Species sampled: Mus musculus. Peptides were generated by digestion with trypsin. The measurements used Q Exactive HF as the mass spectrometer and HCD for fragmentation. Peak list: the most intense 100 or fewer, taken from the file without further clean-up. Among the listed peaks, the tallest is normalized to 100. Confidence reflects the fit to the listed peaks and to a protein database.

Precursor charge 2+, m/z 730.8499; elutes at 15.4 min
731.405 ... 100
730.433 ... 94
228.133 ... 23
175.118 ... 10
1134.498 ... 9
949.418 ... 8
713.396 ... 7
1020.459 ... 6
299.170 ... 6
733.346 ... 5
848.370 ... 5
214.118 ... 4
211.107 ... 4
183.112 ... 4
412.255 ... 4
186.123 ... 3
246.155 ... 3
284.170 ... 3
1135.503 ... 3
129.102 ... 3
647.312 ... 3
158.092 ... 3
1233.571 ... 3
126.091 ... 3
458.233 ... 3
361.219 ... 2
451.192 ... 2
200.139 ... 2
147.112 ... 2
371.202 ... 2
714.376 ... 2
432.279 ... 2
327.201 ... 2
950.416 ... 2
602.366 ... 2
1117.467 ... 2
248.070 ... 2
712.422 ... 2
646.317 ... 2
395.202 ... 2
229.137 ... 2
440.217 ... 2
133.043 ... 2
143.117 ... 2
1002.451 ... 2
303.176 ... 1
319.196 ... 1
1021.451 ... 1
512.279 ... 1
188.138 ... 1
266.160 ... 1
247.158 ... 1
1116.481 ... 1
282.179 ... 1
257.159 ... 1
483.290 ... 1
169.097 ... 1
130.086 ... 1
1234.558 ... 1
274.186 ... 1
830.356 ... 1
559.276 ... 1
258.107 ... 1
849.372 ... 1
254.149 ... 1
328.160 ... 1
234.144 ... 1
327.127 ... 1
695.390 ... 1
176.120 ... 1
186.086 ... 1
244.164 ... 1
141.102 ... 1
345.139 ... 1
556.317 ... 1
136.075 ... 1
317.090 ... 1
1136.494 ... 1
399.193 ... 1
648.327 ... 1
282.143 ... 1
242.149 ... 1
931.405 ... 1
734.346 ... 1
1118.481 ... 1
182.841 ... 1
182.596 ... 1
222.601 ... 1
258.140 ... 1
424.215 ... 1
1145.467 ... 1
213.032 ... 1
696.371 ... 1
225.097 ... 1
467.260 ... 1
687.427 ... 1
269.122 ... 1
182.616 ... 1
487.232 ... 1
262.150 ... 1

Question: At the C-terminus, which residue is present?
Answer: K, that is, lysine.

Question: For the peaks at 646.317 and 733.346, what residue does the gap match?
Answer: The difference is 87.029, which corresponds to serine (S), residue mass 87.032.

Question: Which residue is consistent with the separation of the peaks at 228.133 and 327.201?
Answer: Gap 99.068: valine (V), residue mass 99.068.

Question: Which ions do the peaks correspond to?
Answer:
y1 +K 147.11
y2 +H 284.17
y3 +S 371.20
y4 +S 458.23
y5 +T 559.28
y6 +S 646.32
y7 +S 733.35
y8 +D 848.37
y9 +T 949.42
y10 +A 1020.46
y11 +N 1134.50
y12 +V 1233.57
b2 +LN 228.13
b3 +V 327.20
b5 +NA 512.28
y1-H2O 129.10
y1-NH3 130.09
y2-H2O 266.16
y4-H2O 440.22
y8-H2O 830.36
y9-H2O 931.41
y10-H2O 1002.45
y11-H2O 1116.48
y11-NH3 1117.47
b2-NH3 211.11
b4-NH3 424.22
a2 200.14
NA-CO internal 158.09
NA internal 186.09
NV-CO internal 186.12
NV internal 214.12
SH internal 225.10
NVN internal 328.16
b2 M+1 229.14
y7 M+1 734.35
y8 M+1 849.37
y9 M+1 950.42
y11 M+1 1135.50

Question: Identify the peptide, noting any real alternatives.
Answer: LNVNATDSSTSSHK (high, 99%)

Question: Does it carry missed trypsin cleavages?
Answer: It has none.

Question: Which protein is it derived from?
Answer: General transcription factor IIH subunit 1 (Gtf2h1, Q9DBA9), residues 147 to 160.

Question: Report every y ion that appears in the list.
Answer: y1, y2, y3, y4, y5, y6, y7, y8, y9, y10, y11 and y12.